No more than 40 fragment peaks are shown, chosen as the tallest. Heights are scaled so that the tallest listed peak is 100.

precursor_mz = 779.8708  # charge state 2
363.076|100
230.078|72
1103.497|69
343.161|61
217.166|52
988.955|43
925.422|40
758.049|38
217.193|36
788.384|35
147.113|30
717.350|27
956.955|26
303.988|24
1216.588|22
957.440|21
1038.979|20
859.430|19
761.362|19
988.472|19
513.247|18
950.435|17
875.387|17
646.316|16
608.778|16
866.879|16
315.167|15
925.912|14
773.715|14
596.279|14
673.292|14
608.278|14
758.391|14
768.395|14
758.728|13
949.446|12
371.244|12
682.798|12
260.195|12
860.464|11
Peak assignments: y1 +K (147.113), y7 (646.316), y8 +A (717.350), y9 +A (788.384), y10 +A (859.430), y11 +E (988.472), y12 +D (1103.497), y13 +I (1216.588), b2 +DN (230.078), b3 +L (343.161), a3 (315.167)
Call: DNLIDEAAANAGADAK (prob. 0.99)
Mods: none; Molecular formula: C63H103N19O27; Calculated mass: 1557.7271 Da; Precursor error: -0.0 ppm; Matched intensity: 36%; Backbone bonds with an ion: 9 of 15; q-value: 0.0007; From protein: Cyclic nucleotide-gated channel alpha-3 (cnga3b, A0A8M1RJV4)

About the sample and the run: Sample species: Danio rerio. Peptides were produced with trypsin as the protease. Setup: Q Exactive HF, HCD.